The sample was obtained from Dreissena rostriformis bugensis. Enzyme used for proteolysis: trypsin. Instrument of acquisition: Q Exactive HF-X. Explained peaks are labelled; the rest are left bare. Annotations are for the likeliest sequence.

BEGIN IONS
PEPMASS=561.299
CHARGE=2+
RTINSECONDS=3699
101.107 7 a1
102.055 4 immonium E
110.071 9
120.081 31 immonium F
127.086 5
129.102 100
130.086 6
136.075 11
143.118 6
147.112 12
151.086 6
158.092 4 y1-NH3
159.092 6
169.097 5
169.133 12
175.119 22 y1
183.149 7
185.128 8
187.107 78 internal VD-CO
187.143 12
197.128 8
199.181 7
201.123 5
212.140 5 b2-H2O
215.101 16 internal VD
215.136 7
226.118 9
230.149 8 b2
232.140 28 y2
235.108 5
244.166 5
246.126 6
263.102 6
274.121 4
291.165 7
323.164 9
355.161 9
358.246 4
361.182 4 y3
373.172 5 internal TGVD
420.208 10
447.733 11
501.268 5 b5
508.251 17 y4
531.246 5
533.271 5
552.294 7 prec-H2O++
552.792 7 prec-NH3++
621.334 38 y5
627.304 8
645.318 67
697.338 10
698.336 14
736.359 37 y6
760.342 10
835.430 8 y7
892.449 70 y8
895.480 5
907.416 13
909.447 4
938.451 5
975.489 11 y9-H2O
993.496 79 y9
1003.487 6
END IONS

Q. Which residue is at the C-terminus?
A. That is arginine (R).

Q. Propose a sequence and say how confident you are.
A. KTGVDLFEGR (prob. 0.99)